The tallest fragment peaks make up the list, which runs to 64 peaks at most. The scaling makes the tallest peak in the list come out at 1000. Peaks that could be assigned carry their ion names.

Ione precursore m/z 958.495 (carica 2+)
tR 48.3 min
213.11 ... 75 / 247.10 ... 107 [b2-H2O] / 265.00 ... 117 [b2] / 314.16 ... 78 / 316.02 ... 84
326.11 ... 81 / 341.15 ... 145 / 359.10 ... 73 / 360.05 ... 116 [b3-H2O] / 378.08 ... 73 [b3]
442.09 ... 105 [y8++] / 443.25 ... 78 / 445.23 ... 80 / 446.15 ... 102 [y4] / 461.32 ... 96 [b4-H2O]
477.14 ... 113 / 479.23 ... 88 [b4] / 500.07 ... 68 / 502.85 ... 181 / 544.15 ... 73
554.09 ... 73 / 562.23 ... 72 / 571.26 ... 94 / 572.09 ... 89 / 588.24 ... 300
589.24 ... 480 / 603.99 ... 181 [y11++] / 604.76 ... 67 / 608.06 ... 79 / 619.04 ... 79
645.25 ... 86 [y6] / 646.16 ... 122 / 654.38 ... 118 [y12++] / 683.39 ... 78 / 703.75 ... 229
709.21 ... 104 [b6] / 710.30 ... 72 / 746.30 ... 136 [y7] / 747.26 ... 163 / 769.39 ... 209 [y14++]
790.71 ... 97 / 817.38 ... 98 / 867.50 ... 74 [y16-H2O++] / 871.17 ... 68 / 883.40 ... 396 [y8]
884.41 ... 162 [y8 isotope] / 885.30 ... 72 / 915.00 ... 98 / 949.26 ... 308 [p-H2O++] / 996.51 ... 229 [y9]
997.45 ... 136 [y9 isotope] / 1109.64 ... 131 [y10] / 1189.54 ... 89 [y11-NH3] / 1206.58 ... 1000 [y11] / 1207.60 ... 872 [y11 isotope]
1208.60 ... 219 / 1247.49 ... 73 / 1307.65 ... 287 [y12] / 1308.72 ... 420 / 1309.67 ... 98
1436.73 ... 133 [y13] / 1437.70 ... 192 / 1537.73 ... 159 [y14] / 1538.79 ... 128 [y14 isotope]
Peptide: YTLTETPLLHTAQEAAR isolated at M+1
Probability: 0.90
Chemical formula: C84H135N23O28; Monoisotopic mass: 1913.9847 Da; Cleavages seen: 11 of 16; Protein match: Nebulin (NEB, P20929); Location: 5892-5908; Organism: Homo sapiens; Neutral mass: 1914.975 Da (M+1 peak)

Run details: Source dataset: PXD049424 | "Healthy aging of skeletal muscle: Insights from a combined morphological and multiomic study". The sample derives from Homo sapiens. Experimental condition: material: skeletal muscle biopsy; clinical group: healthy (no neuromuscular disorder); extract: whole tissue protein lysate, tryptic digest. Cleavage enzyme: trypsin. MS instrument: Orbitrap Fusion Lumos | fragmentation: HCD. Low-resolution MS/MS; allow 0.5 m/z on fragment masses.